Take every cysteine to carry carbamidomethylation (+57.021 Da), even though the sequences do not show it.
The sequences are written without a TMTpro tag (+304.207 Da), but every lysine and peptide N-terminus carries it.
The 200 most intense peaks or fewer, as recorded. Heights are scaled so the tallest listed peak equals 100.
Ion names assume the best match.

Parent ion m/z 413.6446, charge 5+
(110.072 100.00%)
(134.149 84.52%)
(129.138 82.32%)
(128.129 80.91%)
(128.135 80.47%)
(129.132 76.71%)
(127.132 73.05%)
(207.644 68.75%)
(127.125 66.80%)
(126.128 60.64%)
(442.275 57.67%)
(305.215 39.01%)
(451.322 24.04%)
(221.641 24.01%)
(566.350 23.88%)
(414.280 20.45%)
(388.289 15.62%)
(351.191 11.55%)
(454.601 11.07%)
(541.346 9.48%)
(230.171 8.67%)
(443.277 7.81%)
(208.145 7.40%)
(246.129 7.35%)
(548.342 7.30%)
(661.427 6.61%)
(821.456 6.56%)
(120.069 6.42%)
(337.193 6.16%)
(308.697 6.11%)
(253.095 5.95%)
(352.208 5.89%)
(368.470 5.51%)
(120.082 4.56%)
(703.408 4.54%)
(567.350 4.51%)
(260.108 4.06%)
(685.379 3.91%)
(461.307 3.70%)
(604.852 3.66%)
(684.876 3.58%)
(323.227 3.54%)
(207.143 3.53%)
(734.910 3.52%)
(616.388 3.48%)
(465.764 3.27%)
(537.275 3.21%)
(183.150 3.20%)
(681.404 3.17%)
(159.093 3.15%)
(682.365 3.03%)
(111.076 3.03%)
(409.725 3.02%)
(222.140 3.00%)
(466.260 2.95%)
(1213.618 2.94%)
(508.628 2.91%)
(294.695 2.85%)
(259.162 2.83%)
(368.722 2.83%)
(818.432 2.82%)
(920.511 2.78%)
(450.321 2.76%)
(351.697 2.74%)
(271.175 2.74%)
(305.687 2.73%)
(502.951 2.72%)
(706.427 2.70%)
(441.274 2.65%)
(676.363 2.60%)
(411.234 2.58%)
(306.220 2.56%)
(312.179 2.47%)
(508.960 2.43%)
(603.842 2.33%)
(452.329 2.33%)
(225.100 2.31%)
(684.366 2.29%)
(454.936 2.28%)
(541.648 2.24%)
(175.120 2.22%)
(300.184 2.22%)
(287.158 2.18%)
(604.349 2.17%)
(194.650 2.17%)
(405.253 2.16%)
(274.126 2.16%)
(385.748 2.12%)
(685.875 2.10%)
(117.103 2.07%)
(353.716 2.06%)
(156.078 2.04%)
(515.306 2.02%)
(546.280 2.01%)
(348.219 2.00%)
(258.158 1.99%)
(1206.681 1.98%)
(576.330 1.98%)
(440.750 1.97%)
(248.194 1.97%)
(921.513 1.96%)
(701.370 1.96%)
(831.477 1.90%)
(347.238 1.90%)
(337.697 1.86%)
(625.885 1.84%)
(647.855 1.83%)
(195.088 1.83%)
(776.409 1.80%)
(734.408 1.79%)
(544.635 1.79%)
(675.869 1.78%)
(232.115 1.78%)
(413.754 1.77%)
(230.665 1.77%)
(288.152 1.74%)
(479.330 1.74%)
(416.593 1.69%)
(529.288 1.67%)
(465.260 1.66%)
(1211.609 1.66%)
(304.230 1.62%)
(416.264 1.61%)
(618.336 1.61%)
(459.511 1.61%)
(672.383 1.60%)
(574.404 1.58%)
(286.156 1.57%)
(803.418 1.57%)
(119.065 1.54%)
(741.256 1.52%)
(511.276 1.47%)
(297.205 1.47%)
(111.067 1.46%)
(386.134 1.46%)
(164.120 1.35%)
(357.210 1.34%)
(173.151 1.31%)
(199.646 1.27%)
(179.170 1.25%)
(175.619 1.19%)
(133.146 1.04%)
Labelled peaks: 451.322 y1 +K, 566.350 y2 +D, 703.408 y3 +H, 352.208 y3(2+), 818.432 y4 +D, 409.725 y4(2+), 625.885 y5(2+) +K, 508.628 y7(3+) +CL, 541.648 y8(3+) +V, 442.275 b1 +H, 221.641 b1(2+), 541.346 b2 +V, 271.175 b2(2+), 701.370 b3 +C, 351.191 b3(2+), 416.264 b5(3+) +LK, 681.404 b6(2+) +D, 454.601 b6(3+), 548.342 y2-H2O, 672.383 b6-H2O(2+), 225.100 int(DH-CO), 232.115 int(VC-CO), 253.095 int(DH), 260.108 int(VC), 661.427 int(LKD), 706.427 int(CLK), 821.456 int(CLKD), 110.072 immonium H, 305.215 cleaved tag, 126.128 tag reporter, 127.125 tag reporter, 127.132 tag reporter, 128.129 tag reporter, 128.135 tag reporter, 129.132 tag reporter, 129.138 tag reporter, 133.146 tag reporter, 134.149 tag reporter, 111.076 immonium H 13C, 222.140 b1(2+) 13C, 306.220 cleaved tag 13C, 351.697 b3(2+) 13C, 443.277 b1 13C, 452.329 y1 13C, 454.936 b6(3+) 13C, 508.960 y7(3+) 13C, 567.350 y2 13C
Ranked matches:
1) HVCLKDHDK, 99%
Elemental formula: C72[13C]21H153N19[15N]6O24S
Calculated mass: 2063.1768 Da
Precursor error: +4.8 ppm
Share of listed intensity explained: 75%
Bond coverage: 8 of 8
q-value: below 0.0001
Order not shown by the fragments: none

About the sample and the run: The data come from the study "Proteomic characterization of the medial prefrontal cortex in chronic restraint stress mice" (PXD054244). Derived from Mus musculus. Peptides were produced with trypsin as the protease. The experiment used Orbitrap Fusion Lumos as its mass spectrometer.